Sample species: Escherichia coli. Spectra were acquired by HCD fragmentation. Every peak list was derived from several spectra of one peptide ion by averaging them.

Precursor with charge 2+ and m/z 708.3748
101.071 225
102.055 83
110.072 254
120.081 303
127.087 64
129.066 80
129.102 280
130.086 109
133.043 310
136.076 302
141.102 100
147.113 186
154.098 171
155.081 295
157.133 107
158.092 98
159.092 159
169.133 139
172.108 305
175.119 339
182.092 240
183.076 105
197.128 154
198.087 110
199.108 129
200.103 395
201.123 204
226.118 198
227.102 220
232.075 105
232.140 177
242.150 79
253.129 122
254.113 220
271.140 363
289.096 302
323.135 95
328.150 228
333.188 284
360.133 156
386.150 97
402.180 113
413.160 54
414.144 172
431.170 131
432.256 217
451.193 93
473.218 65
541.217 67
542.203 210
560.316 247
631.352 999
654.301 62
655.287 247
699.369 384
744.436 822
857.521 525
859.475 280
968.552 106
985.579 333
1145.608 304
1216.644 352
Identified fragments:
m/z 175.119: y1 +R
m/z 232.140: y2 +G
m/z 333.188: y3 +T
m/z 432.256: y4 +V
m/z 560.316: y5 +Q
m/z 631.352: y6 +A
m/z 744.436: y7 +I
m/z 857.521: y8 +L
m/z 985.579: y9 +Q
m/z 1145.608: y10 +C[+57.0215]
m/z 1216.644: y11 +A
m/z 200.103: b2 +QA
m/z 271.140: b3 +A
m/z 431.170: b4 +C[+57.0215]
m/z 158.092: y1-NH3
m/z 968.552: y9-NH3
m/z 182.092: b2-H2O
m/z 183.076: b2-NH3
m/z 253.129: b3-H2O
m/z 254.113: b3-NH3
m/z 413.160: b4-H2O
m/z 414.144: b4-NH3
m/z 541.217: b5-H2O
m/z 542.203: b5-NH3
m/z 654.301: b6-H2O
m/z 655.287: b6-NH3
m/z 101.071: a1
m/z 172.108: a2
m/z 699.369: precursor-H2O++
m/z 201.123: int. VT
m/z 232.075: int. AC[+57.0215]
m/z 242.150: int. QL
m/z 289.096: int. C[+57.0215]Q
m/z 360.133: int. AC[+57.0215]Q
m/z 402.180: int. C[+57.0215]QL
m/z 473.218: int. AC[+57.0215]QL
m/z 133.043: immonium C(cam)
Peptide call: QAAC[+57.0215]QLIAQVTGR
Certainty: almost certain
Lower-ranked matches: none close
Modified residues: carbamidomethylation on C4; Monoisotopic mass: 1414.7351 Da; Matched intensity: 69%; Bond coverage: 11 of 12; Source protein: HTH-type transcriptional regulator TreR (treR, P36673); Location: 290-302